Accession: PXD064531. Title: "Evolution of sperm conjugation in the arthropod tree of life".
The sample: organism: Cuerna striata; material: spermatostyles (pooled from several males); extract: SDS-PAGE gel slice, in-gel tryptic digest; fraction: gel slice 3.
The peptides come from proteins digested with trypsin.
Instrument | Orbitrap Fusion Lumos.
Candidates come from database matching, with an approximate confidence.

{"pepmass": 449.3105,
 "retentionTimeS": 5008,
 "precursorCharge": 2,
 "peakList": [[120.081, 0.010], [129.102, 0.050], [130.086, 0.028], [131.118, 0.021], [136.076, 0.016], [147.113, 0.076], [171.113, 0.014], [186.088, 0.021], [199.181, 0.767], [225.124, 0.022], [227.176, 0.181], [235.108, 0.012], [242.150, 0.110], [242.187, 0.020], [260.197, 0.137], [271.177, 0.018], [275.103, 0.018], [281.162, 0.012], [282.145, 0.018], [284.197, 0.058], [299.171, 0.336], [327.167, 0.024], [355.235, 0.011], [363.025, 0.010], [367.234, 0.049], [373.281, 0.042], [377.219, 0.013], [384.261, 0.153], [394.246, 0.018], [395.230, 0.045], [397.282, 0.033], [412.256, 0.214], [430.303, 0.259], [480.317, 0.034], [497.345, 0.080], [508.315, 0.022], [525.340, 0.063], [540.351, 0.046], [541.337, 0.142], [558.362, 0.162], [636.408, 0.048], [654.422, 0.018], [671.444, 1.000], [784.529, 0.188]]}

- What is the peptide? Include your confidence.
  LILQGLLK
ID confidence: 0.99

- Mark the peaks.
  - y1, 147.113
- y2, 260.197
- y3, 373.281
- y4, 430.303
- y5, 558.362
- y6, 671.444
- y7, 784.529
- b2, 227.176
- b5, 525.340
- y1-H2O, 129.102
- y1-NH3, 130.086
- y2-H2O, 242.187
- y5-NH3, 541.337
- y6-NH3, 654.422
- b5-NH3, 508.315
- a2, 199.181
- a5, 497.345
- internal GL, 171.113
- internal QG, 186.088
- internal LQ, 242.150
- internal GLL, 284.197
- internal LQG, 299.171
- internal ILQ, 355.235
- internal ILQG, 412.256

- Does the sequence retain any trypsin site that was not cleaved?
  None.

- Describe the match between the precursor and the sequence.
  The theoretical m/z is 449.3102, which gives an error of +0.6 ppm.

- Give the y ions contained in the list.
  y1, y2, y3, y4, y5, y6 and y7.

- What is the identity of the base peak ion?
  You are looking at y6 at m/z 671.444, which corresponds to the last 6 residues (LQGLLK), charge 1+.